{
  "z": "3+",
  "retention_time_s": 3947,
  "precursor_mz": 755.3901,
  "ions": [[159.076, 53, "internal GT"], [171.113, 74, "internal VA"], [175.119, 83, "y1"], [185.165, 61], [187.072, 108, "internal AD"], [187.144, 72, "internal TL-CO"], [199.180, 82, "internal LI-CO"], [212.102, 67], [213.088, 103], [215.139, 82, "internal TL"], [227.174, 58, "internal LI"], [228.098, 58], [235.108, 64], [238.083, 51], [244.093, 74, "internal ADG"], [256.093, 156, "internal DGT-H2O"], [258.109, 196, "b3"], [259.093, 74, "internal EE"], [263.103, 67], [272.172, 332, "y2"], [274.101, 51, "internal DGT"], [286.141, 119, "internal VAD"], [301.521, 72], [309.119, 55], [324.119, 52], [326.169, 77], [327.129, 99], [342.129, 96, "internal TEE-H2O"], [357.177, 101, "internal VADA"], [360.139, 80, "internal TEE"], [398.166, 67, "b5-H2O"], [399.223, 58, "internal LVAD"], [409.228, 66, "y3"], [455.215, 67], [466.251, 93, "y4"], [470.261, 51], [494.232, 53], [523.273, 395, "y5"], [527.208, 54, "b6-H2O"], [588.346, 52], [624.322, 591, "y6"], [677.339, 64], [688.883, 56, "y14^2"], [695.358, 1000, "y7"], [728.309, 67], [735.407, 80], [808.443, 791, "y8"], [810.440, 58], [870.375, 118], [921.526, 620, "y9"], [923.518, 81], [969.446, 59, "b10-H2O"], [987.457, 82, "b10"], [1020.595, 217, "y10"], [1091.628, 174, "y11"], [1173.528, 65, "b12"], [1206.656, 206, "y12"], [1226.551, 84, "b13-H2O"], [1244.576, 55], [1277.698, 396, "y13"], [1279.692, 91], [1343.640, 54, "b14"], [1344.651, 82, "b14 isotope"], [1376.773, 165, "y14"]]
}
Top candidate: AADGTEETLVADAVLIATGGHPR
Reliability: 70%
Alternative assignments: AADGTEETIVADAVLIATGGHPR (prob. 25%)
Mass alone cannot separate the I and L versions.
Observed mass: 2263.148 Da

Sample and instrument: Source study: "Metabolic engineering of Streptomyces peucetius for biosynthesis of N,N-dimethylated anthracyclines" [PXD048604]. Sample species: Streptomyces peucetius subsp. caesius. The proteins underwent trypsin digestion. Instrument = Q Exactive HF; fragmentation = HCD.